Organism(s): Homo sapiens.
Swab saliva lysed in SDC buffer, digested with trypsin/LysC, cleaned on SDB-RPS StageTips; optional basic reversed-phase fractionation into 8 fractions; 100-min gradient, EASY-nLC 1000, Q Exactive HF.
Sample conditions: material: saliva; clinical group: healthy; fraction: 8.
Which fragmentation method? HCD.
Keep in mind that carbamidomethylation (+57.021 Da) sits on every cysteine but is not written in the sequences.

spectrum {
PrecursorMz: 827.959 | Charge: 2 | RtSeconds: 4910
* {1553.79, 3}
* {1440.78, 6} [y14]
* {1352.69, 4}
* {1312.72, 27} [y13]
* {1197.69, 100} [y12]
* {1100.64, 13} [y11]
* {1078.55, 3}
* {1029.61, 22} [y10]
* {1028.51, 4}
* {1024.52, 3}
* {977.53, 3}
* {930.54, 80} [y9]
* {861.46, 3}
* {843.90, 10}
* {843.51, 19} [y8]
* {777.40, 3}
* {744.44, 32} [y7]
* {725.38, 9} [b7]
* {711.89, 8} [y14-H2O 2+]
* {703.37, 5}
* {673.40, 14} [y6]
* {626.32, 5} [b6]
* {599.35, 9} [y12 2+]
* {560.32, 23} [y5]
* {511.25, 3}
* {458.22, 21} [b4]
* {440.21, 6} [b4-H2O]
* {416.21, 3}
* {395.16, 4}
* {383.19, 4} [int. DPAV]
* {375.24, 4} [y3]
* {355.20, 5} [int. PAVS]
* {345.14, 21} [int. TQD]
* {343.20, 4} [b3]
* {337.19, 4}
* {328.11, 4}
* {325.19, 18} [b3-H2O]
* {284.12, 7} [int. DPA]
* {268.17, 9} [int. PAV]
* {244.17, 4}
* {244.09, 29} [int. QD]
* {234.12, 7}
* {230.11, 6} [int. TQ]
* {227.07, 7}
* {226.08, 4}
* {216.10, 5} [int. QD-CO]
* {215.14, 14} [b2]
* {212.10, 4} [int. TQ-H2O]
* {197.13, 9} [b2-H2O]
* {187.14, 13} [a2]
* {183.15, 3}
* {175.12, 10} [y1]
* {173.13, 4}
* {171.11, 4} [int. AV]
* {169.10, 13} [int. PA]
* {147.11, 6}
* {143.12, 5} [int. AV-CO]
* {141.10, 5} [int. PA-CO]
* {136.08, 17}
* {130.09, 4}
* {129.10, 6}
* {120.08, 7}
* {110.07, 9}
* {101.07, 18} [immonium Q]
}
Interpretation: LTQDPAVSVALGQTVR
Est. probability: 99%
Mods: none
Formula: C71H123N21O24
Calculated mass: 1653.9050 Da
Explained intensity: 81%
Taxon: Homo sapiens
Order not shown by the fragments: L1-T2, G12-Q13, T14-V15